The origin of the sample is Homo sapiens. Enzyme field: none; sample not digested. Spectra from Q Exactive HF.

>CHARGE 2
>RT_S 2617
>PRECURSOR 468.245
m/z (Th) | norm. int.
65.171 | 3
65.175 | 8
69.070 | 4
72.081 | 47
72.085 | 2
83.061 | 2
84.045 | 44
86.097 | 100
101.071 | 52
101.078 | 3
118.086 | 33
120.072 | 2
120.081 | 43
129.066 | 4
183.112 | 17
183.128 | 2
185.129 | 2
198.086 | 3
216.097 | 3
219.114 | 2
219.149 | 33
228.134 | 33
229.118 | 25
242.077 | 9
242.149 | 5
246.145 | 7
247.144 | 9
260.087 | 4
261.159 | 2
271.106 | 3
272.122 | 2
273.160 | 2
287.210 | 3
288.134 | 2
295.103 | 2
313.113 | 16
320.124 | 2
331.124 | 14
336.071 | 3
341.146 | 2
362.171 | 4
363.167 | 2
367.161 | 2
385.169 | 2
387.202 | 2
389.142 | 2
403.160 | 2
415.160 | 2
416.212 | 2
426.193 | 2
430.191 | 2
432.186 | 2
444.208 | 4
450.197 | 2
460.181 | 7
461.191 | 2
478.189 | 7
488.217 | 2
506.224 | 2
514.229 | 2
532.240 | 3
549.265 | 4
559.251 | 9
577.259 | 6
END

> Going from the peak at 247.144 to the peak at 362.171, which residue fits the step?
The spacing of 115.027 matches aspartate (D), whose residue mass is 115.027.

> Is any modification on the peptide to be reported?
No.

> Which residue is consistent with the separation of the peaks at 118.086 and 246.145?
Taking the difference yields 128.059, in agreement with glutamine (Q), residue mass 128.059.

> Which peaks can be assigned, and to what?
118.086 y(1)
246.145 y(2)
247.144 b(2)
362.171 b(3)
506.224 b(5)
577.259 b(6)
228.134 y(2)-18
229.118 y(2)-17
488.217 b(5)-18
559.251 b(6)-18
219.149 a(2)
549.265 a(6)
185.129 int. AI
198.086 int. GSA-18
216.097 int. GSA
242.077 int. DGS-18
242.149 int. IQ
260.087 int. DGS
272.122 int. VDG
331.124 int. DGSA
72.081 imm(V)
84.045 imm(Q-17)
86.097 imm(L/I)
101.071 imm(Q)
120.081 imm(F)

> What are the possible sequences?
  FVDGSAIQV (0.99)

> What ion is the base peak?
The ion at m/z 86.097 is imm(L/I), corresponding to the immonium ion of leucine or isoleucine.